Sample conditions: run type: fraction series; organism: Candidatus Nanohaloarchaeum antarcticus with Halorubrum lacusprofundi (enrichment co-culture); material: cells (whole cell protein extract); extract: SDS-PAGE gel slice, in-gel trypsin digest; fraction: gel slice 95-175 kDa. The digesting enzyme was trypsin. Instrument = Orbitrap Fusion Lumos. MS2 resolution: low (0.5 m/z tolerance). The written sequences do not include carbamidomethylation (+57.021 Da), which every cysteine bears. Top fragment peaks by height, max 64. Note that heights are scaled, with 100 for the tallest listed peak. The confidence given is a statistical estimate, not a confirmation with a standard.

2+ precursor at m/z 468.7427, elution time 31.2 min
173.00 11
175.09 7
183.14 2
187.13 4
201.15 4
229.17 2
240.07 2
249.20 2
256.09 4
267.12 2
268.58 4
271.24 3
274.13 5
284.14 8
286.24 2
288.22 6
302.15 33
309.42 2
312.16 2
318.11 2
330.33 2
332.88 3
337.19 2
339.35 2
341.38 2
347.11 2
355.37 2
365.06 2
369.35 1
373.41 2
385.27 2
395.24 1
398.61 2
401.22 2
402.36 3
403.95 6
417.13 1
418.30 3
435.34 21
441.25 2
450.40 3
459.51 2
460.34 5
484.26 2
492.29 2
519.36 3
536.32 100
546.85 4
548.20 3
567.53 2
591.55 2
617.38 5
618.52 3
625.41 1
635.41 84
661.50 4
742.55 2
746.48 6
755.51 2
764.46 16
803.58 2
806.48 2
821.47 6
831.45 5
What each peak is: y4 (536.32) | y5 (635.41) | b3 (302.15) | y3 (435.34) | y6 (764.46) | b2 (173.00) | b3-H2O (284.14) | y1 (175.09) | y6-H2O (746.48) | y7 (821.47) | y2 (288.22) | a3 (274.13) | y5-H2O (617.38) | y3-NH3 (418.30) | y2-NH3 (271.24) | y4-NH3 (519.36) | b4 (401.22)
First choice: DGEVTFLR - near certain, 99%
Calculated monoisotopic mass: 935.4712 Da | Precursor error: -0.4 ppm | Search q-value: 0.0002